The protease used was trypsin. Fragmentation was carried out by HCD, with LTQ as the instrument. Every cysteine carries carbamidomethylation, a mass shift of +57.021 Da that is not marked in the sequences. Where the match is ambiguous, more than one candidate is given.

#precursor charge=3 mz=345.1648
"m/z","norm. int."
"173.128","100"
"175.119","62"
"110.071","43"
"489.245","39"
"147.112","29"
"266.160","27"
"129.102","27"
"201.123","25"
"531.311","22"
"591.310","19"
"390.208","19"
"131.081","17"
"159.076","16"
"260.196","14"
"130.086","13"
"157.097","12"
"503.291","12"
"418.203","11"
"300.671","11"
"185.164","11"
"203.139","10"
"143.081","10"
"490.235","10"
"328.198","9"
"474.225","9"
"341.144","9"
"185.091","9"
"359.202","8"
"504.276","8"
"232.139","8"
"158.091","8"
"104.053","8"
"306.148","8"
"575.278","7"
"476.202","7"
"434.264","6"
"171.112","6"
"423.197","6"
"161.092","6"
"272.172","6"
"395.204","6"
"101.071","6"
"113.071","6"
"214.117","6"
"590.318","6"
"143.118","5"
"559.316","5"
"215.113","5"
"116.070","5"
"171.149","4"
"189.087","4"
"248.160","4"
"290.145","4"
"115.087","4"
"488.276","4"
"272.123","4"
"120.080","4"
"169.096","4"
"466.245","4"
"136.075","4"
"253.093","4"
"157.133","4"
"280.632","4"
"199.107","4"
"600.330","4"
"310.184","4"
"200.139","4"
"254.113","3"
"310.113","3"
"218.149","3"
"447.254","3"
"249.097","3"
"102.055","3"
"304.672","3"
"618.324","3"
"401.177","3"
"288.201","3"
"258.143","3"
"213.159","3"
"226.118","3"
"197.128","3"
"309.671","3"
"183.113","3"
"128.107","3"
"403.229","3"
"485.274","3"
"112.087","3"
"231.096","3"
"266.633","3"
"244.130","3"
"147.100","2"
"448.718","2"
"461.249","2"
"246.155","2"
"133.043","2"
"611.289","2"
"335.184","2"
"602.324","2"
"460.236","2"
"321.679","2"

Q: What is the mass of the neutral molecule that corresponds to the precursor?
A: 1032.473 Da, obtained as 3 × (m/z − 1.00728).

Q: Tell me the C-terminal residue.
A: Arginine, symbol R.

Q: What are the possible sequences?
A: HDGIHDSPR
Confidence: confident, 99%

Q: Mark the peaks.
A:
mz,ion
110.07,imm(H)
112.09,imm(R-NH3)
158.09,y(1)-NH3
175.12,y(1)
253.09,b(2)
272.17,y(2)
280.63,b(5)²⁺
306.15,y(5)²⁺
310.11,b(3)
359.20,y(3)
395.20,a(4)
423.20,b(4)
448.72,y(8)²⁺
474.23,y(4)
611.29,y(5)

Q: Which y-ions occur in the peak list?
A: y1, y2, y3, y4, y5 and y8.

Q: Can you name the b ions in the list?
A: b2, b3, b4 and b5.

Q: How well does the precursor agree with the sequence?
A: We calculate m/z 345.1652, so the error is -1.1 ppm.